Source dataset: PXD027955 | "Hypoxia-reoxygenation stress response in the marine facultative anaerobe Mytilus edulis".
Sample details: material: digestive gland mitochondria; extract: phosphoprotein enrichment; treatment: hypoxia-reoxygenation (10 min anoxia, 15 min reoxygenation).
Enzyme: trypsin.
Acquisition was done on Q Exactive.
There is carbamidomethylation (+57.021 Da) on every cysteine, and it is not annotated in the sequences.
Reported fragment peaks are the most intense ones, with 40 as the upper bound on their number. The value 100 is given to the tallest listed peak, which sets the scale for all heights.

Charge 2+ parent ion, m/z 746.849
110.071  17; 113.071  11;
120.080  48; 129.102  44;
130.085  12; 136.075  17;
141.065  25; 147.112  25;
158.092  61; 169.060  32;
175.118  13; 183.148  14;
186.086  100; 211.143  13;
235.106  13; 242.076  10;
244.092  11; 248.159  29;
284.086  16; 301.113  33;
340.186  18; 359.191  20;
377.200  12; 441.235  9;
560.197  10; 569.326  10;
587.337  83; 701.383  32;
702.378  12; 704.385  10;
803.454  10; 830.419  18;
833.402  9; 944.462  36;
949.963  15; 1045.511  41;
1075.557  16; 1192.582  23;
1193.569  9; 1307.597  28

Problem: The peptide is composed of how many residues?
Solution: The peptide has 13 residues.

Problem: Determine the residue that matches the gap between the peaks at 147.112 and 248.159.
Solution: With a residue mass of 101.048, threonine (T) matches the gap of 101.047.

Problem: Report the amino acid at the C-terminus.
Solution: Lysine, symbol K.

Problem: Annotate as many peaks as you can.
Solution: {"imm. F": 120.08, "y1-H2O": 129.10, "y1-NH3": 130.09, "y1": 147.11, "a2": 158.09, "b2-NH3": 169.06, "int PL-CO": 183.15, "b2": 186.09, "int PL": 211.14, "int NE": 244.09, "y2": 248.16, "b3-NH3": 284.09, "b3": 301.11, "int PLE": 340.19, "y3-H2O": 359.19, "y3": 377.20, "int PLET": 441.24, "y5-H2O": 569.33, "y5": 587.34, "y6": 701.38, "y7": 830.42, "y8": 944.46, "y9": 1045.51, "y10": 1192.58, "y11": 1307.60}

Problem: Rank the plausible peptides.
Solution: NADFTNENPLETK
Chance of being right: 99%
Not ruled out: n/a

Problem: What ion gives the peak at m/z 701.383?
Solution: m/z 701.383 represents y6, namely the last 6 residues (NPLETK), charge 1+.

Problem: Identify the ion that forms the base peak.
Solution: m/z 186.086 is identified as b2, representing the first 2 residues (NA), charge 1+.

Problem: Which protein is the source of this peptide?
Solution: Sodium/potassium-transporting ATPase subunit alpha (MEDL_63208, A0A8S3V086), residues 238 to 250 (not unique: other genes encoding it, 1).